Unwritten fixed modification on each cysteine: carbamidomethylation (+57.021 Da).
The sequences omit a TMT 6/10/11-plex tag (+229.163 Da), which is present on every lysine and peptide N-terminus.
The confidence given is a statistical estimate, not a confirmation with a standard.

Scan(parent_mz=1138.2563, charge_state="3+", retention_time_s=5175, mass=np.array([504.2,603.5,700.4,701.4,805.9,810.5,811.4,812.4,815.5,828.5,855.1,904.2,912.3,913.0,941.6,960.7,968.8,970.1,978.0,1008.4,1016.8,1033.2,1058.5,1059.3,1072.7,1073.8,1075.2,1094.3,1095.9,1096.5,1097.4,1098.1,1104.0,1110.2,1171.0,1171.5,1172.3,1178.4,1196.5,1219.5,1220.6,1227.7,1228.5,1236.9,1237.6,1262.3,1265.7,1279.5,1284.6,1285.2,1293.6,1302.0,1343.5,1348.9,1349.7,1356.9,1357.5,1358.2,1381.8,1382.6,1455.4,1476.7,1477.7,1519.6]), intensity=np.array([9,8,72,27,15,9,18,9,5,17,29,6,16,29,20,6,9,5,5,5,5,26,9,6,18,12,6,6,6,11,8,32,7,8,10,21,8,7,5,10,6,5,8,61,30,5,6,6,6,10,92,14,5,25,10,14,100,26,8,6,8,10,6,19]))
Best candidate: MNIINGGEHADNNVDIQEFMIQPVGAK
How sure: 99%
Modifications: only the fixed ones
Calculated monoisotopic mass: 3411.7321 Da
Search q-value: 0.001
From protein: Enolase (eno, P0A6Q1)
Position in protein: 151-177
Organism: Escherichia coli
Termini: one end was not made by the enzyme
Fragment assignments: y(3) at 504.2 | y(4) at 603.5 | y(5) at 700.4 | y(6) at 828.5 | y(7) at 941.6 | y(8) at 1072.7 | y(11) at 1476.7 | b(5) at 815.5 | b(8) at 1058.5 | b(11) at 1381.8 | b(14)++ at 855.1 | b(15)++ at 912.3 | b(16)++ at 968.8 | b(17)++ at 1033.2 | b(19)++ at 1171.5 | b(20)++ at 1236.9 | b(21)++ at 1293.6 | b(22)++ at 1357.5 | b(24)++ at 1455.4 | b(26)++ at 1519.6 | y(6)-H2O at 810.5 | y(6)-NH3 at 811.4 | y(21)-H2O++ at 1262.3 | b(20)-H2O++ at 1227.7 | y(10) or b(22)-NH3++ at 1348.9 | y(6)-NH3 13C at 812.4 | b(8) 13C at 1059.3 | y(8) 13C at 1073.8 | b(11) 13C at 1382.6

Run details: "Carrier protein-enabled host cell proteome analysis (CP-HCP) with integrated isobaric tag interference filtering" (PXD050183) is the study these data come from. Sampled organism(s): Escherichia coli. Conditions of this sample: strain: DH5-alpha; material: cell lysate digest; medium: LB broth. Proteins were proteolysed with trypsin. Peptides were fragmented with CID and the spectra were recorded on Orbitrap Fusion. MS2 resolution: low (0.5 m/z tolerance).